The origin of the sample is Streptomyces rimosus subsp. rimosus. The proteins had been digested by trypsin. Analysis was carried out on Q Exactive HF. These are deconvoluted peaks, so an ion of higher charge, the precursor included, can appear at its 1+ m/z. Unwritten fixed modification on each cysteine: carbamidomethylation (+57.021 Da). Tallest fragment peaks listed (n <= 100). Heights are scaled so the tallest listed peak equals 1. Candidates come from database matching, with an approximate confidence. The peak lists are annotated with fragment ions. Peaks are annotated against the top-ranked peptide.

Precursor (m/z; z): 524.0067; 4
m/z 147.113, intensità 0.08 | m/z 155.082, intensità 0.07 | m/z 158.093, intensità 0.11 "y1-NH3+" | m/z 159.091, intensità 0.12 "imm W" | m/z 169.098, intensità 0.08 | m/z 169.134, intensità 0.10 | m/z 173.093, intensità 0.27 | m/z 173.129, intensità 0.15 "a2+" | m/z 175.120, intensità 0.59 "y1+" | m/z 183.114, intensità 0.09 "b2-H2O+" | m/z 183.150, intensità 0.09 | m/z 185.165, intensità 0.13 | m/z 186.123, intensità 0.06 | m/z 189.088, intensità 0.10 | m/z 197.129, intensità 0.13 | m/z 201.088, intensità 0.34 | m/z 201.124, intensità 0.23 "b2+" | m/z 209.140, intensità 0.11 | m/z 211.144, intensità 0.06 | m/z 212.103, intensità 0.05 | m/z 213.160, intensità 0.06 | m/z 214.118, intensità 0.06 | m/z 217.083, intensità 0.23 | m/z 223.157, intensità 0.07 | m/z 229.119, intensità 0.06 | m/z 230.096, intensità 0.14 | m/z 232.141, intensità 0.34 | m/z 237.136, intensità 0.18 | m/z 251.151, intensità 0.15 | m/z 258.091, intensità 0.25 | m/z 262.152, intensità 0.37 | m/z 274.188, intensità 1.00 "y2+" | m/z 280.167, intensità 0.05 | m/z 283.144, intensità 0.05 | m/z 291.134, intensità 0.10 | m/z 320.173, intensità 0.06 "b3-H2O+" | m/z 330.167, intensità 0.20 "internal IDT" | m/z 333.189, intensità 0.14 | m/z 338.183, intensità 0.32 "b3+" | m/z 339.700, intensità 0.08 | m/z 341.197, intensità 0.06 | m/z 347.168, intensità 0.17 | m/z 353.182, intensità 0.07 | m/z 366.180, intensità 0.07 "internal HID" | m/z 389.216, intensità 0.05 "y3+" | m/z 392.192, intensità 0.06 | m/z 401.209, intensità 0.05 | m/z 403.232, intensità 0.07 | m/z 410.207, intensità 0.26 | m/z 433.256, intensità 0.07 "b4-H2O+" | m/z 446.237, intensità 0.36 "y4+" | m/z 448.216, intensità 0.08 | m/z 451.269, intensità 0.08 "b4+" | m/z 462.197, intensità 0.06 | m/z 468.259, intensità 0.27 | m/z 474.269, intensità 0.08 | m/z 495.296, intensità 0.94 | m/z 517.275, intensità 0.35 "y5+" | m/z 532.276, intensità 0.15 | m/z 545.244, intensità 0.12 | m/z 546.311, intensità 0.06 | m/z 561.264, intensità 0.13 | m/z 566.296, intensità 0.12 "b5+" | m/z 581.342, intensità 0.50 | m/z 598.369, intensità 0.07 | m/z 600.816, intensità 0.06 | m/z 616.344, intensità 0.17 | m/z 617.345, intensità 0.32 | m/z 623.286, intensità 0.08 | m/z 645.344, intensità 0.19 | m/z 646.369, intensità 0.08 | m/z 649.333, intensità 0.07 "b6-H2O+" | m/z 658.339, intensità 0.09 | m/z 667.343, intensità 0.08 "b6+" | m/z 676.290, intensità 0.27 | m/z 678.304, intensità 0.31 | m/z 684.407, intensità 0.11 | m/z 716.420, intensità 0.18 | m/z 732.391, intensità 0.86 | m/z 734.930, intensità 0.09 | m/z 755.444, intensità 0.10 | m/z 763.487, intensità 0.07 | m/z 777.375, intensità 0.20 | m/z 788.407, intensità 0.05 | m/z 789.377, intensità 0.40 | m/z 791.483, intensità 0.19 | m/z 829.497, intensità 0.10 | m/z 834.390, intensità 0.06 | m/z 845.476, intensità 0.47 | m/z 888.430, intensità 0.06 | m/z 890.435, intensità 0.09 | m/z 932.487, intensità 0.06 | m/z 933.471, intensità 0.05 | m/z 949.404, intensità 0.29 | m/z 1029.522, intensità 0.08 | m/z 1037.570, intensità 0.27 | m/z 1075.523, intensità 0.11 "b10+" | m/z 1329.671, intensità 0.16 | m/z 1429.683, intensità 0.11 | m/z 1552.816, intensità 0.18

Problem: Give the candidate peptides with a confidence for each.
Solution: SLHIDTPSSHVDWTAGDVR
Assignment confidence: 0.99

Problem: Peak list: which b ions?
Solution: b2, b3, b4, b5, b6 and b10.